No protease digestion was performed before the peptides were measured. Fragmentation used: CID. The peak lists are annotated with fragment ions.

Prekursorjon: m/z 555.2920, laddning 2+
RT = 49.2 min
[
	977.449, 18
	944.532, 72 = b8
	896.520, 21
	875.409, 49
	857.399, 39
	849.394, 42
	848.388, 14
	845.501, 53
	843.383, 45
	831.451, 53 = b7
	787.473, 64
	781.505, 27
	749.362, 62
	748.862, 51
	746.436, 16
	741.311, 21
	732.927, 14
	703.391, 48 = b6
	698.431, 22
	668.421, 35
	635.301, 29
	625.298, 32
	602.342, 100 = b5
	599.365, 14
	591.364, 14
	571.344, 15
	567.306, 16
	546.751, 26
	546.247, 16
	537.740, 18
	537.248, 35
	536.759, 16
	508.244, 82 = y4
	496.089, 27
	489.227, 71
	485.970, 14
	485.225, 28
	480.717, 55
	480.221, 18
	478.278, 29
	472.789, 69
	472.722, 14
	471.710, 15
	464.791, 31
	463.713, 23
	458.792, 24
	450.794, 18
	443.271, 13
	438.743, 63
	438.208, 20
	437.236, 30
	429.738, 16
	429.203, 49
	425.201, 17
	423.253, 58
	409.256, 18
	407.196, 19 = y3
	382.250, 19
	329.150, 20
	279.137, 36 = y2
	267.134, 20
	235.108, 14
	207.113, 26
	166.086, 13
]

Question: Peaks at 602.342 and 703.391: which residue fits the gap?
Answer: Observed 101.049, residue mass 101.048, matched to threonine (T).

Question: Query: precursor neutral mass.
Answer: Mass (neutral) 1108.569 Da, computed as (m/z − 1.00728) × 2.

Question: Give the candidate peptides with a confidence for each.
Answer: GRQFLTQLM[Oxidation]
Certainty: high
Alternatives: none found